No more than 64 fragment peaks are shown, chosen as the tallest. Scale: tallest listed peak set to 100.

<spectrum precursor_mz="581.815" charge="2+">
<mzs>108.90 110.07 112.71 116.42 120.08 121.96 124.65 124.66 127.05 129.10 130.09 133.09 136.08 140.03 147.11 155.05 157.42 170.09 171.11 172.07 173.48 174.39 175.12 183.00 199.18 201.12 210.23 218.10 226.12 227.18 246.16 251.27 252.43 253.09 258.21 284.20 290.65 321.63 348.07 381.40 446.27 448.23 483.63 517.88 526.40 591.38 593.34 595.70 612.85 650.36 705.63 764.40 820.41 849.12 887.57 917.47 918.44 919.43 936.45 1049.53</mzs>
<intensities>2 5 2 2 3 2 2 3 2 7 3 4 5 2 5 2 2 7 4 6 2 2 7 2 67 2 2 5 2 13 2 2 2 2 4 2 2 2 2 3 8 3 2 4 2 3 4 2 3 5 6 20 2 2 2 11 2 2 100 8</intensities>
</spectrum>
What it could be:
  ILGDNGFSIAR | high, 99%
Formula: C51H83N15O16; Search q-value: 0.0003; Protein: Magnesium-protoporphyrin O-methyltransferase (chlM, Q55467); Location: 201-211
Labelled peaks: [(120.08, "imm F"), (171.11, "int(LG)"), (172.07, "int(NG)"), (175.12, "y1"), (199.18, "a2"), (201.12, "int(SI)"), (227.18, "b2"), (246.16, "y2"), (284.20, "b3"), (446.27, "y4"), (593.34, "y5"), (650.36, "y6"), (764.40, "y7"), (917.47, "b9"), (918.44, "y9-H2O"), (919.43, "y9-NH3"), (936.45, "y9"), (1049.53, "y10")]

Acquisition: The sample was prepared from Synechocystis sp. PCC 6803. Proteins were digested with trypsin. The data come from Q Exactive HF. Charge deconvolution was applied to those fragments whose charge was readable.